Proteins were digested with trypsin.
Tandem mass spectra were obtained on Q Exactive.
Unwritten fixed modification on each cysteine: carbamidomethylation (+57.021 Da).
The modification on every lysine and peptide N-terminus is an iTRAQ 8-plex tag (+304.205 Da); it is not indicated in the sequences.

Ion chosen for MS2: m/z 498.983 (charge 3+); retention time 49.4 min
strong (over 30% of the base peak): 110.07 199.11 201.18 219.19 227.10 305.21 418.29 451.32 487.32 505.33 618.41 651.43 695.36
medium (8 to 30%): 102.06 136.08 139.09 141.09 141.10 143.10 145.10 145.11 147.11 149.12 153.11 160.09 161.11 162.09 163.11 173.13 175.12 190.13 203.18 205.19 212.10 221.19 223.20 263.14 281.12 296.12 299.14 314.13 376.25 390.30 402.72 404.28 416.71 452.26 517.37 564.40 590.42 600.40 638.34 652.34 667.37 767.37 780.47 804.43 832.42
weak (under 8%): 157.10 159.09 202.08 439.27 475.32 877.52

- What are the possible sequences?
  ISLPESLK
Est. probability: 98%
Not ruled out: none found

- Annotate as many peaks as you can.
  102.06 (imm. E), 296.12 (internal PES-H2O), 305.21 (tag ion), 314.13 (internal PES), 390.30 (a1), 418.29 (b1), 439.27 (y5++), 451.32 (y1), 487.32 (b2-H2O), 505.33 (b2), 564.40 (y2), 590.42 (a3), 600.40 (b3-H2O), 618.41 (b3), 651.43 (y3), 780.47 (y4), 877.52 (y5)

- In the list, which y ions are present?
  y1, y2, y3, y4 and y5.

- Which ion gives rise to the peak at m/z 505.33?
  The signal at m/z 505.33 corresponds to b2, namely the first 2 residues (IS), charge 1+.